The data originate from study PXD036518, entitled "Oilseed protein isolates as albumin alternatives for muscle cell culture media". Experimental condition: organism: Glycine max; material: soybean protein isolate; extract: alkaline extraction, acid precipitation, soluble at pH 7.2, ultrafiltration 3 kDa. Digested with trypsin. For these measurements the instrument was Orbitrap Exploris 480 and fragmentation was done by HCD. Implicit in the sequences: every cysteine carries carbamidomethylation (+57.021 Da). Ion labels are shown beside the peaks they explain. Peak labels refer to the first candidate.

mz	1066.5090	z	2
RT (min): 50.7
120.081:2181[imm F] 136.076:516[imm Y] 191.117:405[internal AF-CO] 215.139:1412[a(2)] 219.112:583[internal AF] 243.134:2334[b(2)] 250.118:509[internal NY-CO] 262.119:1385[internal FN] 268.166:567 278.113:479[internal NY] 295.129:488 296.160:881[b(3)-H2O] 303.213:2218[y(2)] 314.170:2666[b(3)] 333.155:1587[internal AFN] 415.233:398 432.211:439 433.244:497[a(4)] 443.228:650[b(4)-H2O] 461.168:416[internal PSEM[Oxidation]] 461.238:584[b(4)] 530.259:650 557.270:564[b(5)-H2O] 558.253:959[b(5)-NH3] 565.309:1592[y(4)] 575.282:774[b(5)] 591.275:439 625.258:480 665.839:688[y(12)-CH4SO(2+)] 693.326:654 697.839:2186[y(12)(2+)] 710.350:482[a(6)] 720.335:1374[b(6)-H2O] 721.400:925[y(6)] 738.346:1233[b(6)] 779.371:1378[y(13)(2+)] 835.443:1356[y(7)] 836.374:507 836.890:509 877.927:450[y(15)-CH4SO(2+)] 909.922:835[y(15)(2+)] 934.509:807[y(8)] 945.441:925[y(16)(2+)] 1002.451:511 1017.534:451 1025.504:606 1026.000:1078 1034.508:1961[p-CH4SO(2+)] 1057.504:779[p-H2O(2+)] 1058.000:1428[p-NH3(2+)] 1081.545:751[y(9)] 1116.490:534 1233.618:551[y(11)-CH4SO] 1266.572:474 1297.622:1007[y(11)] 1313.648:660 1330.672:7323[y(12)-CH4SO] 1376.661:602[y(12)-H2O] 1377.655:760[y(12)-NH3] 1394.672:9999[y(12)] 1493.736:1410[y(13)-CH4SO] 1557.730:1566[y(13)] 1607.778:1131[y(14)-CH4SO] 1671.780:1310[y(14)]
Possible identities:
* ELAFNYPSEM[Oxidation]VNGVFDRK (prob. 0.99)
Modified residues: oxidation on M10
Error: -0.5 ppm
Matched intensity: 88%
Backbone bonds with an ion: 12 of 17
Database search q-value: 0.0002
Protein's organism: Glycine max